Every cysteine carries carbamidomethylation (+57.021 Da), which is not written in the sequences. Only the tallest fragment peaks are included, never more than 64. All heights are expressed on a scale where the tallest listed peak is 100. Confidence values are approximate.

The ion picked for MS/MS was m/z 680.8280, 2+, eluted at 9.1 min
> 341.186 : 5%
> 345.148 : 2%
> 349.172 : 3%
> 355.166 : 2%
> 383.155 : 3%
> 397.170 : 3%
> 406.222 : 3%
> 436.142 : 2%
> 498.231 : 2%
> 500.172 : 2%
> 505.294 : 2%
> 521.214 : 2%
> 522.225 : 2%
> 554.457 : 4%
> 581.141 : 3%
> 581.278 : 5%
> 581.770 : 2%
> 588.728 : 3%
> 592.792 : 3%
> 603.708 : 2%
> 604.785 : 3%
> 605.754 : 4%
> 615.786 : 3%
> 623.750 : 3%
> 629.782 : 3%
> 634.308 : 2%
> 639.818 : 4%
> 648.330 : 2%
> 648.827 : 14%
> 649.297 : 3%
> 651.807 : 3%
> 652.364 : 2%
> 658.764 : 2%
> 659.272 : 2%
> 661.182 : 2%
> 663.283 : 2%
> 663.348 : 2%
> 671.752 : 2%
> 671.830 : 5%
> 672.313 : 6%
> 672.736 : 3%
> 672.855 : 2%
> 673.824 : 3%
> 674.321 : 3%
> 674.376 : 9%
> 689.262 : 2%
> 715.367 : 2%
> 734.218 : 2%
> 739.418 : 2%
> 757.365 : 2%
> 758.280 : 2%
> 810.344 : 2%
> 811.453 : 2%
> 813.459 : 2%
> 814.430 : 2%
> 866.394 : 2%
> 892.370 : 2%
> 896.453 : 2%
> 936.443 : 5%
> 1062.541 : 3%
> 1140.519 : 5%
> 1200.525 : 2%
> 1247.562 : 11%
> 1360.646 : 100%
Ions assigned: y6 674.38, y7 811.45, y7(2+) 406.22, y11 1247.56, y11-NH3(2+) 615.79, p-CH4SO(2+) 648.83, p-H2O(2+) 671.83, p-NH3(2+) 672.31, p 1360.65
Possible identities:
#1 LSDSM(ox)HEGTVLR | 0.90
Modifications: oxidation on M5; Elemental formula: C55H93N17O21S; Calculated mass: 1359.6453 Da; Mass error: -2.8 ppm; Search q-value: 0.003; Protein's organism: Akkermansia muciniphila; Neutral mass: 1359.641 Da

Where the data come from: Material from Akkermansia muciniphila ATCC BAA-835 was analysed. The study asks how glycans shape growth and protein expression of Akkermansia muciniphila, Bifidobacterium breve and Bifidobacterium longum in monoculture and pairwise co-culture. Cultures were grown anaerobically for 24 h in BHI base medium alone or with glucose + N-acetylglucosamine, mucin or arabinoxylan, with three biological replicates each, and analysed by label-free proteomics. Sample conditions: strain: ATCC BAA-835; treatment: monoculture; medium: BHI base medium; material: cell pellet; time: 24 h. Protease: trypsin. Spectra were acquired on timsTOF Pro.